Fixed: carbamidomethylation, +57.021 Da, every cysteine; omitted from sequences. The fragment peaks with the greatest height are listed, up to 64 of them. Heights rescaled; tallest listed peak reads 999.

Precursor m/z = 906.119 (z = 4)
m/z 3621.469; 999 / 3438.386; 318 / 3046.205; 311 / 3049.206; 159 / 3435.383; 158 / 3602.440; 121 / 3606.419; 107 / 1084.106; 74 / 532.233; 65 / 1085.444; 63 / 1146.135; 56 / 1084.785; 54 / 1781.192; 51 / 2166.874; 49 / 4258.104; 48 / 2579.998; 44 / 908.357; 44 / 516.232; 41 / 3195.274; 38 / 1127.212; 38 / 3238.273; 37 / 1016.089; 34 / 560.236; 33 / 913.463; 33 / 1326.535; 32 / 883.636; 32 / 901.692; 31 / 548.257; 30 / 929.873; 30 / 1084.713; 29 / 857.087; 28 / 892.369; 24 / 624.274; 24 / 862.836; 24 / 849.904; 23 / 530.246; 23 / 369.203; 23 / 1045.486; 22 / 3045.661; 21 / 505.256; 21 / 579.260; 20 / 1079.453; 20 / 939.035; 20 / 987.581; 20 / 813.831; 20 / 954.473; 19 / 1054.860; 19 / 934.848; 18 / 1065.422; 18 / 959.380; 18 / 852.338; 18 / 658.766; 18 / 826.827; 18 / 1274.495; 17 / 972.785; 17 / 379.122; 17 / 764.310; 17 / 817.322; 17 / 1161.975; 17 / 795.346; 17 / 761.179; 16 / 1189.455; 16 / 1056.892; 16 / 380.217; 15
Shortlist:
1. GQWGFPSCRPCVCNGHADECNTHTGACLGCR | 0.60
Measured neutral mass: 3620.447 Da
Marked peaks:
y4	505.256
y9²⁺	516.232
y16²⁺	929.873
y26	3046.205
y26³⁺	1016.089
y28³⁺	1084.106
y29³⁺	1146.135
y14-NH3²⁺	817.322
y15-H2O²⁺	852.338
b11-NH3²⁺	658.766
precursor	3621.469

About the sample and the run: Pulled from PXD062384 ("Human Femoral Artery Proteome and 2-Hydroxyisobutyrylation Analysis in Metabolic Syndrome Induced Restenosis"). Source species: Homo sapiens. Enzyme: trypsin. Measured on timsTOF Pro. The software merged each recognised isotope cluster into one peak at charge 1.